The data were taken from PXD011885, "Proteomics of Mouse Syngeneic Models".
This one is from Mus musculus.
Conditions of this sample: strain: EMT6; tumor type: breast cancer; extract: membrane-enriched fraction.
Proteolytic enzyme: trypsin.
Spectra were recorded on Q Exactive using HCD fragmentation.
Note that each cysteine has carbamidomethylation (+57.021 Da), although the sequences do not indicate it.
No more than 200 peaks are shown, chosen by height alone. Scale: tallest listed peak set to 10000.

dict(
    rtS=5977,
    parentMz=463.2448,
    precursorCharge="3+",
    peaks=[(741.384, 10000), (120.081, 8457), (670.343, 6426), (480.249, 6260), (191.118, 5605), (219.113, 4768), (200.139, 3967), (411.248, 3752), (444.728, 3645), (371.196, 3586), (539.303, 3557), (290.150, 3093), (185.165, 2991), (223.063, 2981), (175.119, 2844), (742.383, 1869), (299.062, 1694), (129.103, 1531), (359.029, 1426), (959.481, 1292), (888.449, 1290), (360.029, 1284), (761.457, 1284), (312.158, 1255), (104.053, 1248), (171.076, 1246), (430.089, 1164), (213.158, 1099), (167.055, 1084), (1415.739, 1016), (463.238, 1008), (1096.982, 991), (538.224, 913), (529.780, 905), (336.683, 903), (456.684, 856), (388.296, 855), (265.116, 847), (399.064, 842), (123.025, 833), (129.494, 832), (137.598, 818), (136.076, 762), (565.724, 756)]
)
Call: ESLVAFAMQHVR
Match confidence: 0.99
Close rivals: none
PTMs: none
Calculated mass: 1386.7078 Da
Mass error: +3.4 ppm
Backbone bonds with an ion: 9 of 11
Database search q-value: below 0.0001
Order not fixed by the main ion series: E1-L3
Marked peaks: y1 (175.119), y2(2+) (137.598), y3 (411.248), y4 (539.303), y5 (670.343), y6 (741.384), y6(2+) (371.196), y7 (888.449), y7(2+) (444.728), y8 (959.481), y8(2+) (480.249), y9(2+) (529.780), b3-H2O (312.158), internal-LV-CO (185.165), internal-AF-CO (191.118), internal-LV (213.158), internal-AF (219.113), internal-AFA (290.150), M immonium (104.053), F immonium (120.081), y6 M+1 (742.383)